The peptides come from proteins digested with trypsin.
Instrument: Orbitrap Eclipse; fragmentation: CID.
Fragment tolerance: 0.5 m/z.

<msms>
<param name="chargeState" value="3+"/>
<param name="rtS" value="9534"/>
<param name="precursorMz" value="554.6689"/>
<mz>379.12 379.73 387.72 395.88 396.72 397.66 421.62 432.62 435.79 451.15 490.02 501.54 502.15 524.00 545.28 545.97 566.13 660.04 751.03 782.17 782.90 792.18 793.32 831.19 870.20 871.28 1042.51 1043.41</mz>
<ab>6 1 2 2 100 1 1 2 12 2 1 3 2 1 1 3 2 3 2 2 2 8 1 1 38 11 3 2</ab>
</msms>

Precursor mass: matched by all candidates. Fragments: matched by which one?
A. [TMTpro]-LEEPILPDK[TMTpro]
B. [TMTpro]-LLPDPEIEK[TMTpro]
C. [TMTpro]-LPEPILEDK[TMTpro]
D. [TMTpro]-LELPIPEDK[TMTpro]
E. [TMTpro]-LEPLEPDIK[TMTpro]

The answer is [TMTpro]-LELPIPEDK[TMTpro], option D.

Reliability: very likely, 90%
Explained peaks:
mz,ion
396.72,y4++
870.20,b5
435.79,b5++
871.28,b5 13C
792.18,y4
379.12,b4++
660.04,b3
501.54,y6++
451.15,y1
793.32,y4 13C